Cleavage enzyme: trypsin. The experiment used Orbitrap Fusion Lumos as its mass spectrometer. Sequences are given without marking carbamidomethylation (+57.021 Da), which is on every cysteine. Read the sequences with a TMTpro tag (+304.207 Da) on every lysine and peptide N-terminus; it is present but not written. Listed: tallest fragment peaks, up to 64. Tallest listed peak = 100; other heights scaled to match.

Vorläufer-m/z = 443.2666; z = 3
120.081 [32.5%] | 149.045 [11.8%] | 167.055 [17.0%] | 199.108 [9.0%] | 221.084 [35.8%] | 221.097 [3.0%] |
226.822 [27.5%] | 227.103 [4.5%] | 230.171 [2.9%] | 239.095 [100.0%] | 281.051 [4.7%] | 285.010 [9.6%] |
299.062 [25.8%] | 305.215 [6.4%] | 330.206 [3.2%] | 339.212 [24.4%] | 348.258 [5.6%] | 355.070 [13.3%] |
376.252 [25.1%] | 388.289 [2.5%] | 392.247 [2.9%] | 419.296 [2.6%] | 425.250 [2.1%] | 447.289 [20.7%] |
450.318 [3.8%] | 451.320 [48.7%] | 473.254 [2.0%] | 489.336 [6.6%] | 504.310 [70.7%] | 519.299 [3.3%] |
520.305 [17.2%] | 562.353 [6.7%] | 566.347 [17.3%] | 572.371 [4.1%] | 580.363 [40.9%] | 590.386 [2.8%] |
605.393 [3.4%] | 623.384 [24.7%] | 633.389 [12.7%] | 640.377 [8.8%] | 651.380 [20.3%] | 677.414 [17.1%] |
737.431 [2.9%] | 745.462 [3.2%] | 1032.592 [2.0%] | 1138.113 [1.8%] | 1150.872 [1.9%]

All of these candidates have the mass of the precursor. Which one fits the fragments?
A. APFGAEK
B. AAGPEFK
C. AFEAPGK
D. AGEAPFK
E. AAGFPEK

E
The counts of b and y ions that match are 3 for A, 4 for B, 3 for C, 2 for D and 8 for E.

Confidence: 0.99
Fragment annotation: 451.32 is y1 +K, 580.36 is y2 +E, 677.41 is y3 +P, 339.21 is y3++, 376.25 is b1 +A, 447.29 is b2 +A, 504.31 is b3 +G, 651.38 is b4 +F, 562.35 is y2-H2O, 330.21 is y3-H2O++, 348.26 is a1, 419.30 is a2, 623.38 is a4, 199.11 is PE-CO internal, 227.10 is PE internal, 120.08 is Imm-F, 305.22 is cleaved tag